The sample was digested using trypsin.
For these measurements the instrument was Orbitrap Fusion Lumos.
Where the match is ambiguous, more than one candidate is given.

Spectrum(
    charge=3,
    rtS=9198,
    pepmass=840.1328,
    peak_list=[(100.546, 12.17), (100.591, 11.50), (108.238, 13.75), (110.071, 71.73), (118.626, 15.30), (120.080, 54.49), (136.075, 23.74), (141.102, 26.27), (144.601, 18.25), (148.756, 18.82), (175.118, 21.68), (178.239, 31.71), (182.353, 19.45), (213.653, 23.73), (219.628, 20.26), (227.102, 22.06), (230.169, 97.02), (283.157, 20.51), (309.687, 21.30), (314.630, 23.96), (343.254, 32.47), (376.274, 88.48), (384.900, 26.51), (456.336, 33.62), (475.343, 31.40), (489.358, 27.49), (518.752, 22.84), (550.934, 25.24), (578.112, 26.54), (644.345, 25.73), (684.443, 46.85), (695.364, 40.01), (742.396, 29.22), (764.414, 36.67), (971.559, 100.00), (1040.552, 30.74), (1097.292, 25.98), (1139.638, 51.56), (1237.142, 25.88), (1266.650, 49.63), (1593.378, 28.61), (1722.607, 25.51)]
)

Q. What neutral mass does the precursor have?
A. 2517.377 Da, from (m/z − 1.00728) × 3.

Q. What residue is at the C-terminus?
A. It is lysine (K).

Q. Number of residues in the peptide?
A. Length: 18 residues.

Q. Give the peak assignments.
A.
376.274	y1 +K[TMT6plex]
489.358	y2 +L
764.414	y4 +N[Deamidated]C[Carbamidomethyl]
1040.552	y6 +YI
1266.650	y8 +PE
343.254	b1 +[TMT6plex]-I
456.336	b2 +L
684.443	b4 +ID
971.559	b7 +TGE
1139.638	b9 +PA
136.075	immonium Y
230.169	tag ion

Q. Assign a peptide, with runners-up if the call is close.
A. [TMT6plex]-ILIDTGEPAIPEYIN[Deamidated]C[Carbamidomethyl]LK[TMT6plex]
Confidence: very strong, 99%

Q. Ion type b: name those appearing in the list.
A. b1, b2, b4, b7 and b9.

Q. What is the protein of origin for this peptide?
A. Endoribonuclease LACTB2 (LACTB2, A0ABI7W6X0), residues 43 to 60.

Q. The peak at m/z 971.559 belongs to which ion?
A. Ion: b7. m/z: 971.559. Corresponds to the first 7 residues (ILIDTGE), charge 1+.

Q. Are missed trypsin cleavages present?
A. None present.